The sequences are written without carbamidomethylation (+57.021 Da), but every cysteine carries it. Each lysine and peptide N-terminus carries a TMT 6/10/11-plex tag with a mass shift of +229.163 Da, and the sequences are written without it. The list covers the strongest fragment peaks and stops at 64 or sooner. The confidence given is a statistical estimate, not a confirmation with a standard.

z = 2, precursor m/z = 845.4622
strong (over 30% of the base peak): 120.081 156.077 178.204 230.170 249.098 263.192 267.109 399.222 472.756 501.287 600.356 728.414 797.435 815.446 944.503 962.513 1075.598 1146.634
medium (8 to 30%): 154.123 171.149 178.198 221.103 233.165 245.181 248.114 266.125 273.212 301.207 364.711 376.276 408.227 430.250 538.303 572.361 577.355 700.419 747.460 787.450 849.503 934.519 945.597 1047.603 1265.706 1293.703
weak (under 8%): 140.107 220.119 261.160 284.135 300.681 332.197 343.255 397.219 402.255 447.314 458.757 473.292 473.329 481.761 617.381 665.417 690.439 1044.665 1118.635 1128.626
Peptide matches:
1) AEAVQSFLAFIQH (confident)
Calculated monoisotopic mass: 1688.9089 Da | Mass error: +0.6 ppm | Backbone bonds with an ion: 12 of 12 | Taxon: Mus musculus | Order not fixed by the main ion series: none
Interpreted peaks: 156.077 is y1; 284.135 is y2; 397.219 is y3; 364.711 is y6^2+; 481.761 is y8^2+; 301.207 is b1; 430.250 is b2; 501.287 is b3; 600.356 is b4; 728.414 is b5; 815.446 is b6; 962.513 is b7; 1075.598 is b8; 1146.634 is b9; 1293.703 is b10; 266.125 is y2-H2O; 267.109 is y2-NH3; 472.756 is y8-H2O^2+; 797.435 is b6-H2O; 944.503 is b7-H2O; 1128.626 is b9-H2O; 273.212 is a1; 402.255 is a2; 473.292 is a3; 572.361 is a4; 700.419 is a5; 787.450 is a6; 934.519 is a7; 1047.603 is a8; 1118.635 is a9; 1265.706 is a10; 233.165 is internal-FL-CO; 261.160 is internal-FL; 332.197 is internal-FLA; 120.081 is imm(F); 230.170 is tag ion

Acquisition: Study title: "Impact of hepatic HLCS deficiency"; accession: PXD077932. The specimen is from Mus musculus. Proteins were subjected to digestion with trypsin. Run on Orbitrap Fusion Lumos, fragmented with HCD.